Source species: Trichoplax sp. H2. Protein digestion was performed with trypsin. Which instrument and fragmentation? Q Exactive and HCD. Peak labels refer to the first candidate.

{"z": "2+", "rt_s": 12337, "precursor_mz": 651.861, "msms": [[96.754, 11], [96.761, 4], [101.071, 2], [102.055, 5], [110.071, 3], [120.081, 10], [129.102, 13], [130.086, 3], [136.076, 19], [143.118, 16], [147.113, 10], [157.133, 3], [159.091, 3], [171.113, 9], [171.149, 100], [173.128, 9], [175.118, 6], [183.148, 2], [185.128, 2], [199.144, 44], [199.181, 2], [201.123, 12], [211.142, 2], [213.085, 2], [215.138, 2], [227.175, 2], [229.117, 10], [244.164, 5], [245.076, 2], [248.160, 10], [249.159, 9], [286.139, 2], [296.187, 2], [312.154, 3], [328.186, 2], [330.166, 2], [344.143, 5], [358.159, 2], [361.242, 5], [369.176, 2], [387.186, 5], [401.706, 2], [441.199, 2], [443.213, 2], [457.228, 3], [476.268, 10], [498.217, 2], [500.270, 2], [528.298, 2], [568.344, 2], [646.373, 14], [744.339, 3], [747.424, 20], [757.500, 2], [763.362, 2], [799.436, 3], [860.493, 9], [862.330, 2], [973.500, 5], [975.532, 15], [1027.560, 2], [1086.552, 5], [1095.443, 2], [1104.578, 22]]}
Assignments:
102.055 → Imm-E
129.102 → y1-H2O
130.086 → y1-NH3
143.118 → int. GI-CO
147.113 → y1
171.113 → int. GI
171.149 → a2
199.144 → b2
201.123 → int. VE-CO
215.138 → int. LT
229.117 → int. VE
245.076 → int. ED
248.160 → y2
286.139 → int. GID
312.154 → int. DLT-H2O
328.186 → b3
330.166 → int. DLT
344.143 → int. VED
358.159 → int. EDL
361.242 → y3
387.186 → int. DLTG
443.213 → b4
457.228 → int. VEDL
476.268 → y4
646.373 → y6
747.424 → y7
860.493 → y8
975.532 → y9
1086.552 → y10-H2O
1104.578 → y10
Rank 1: VVEDLTGIDITK, confident, 99%
PTMs: none | Chemical formula: C57H99N13O21 | Calculated monoisotopic mass: 1301.7078 Da | Matched intensity: 74% | Cleavages seen: 9 of 11 | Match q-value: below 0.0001 | Measured neutral mass: 1301.707 Da | Order not fixed by the main ion series: G7-I8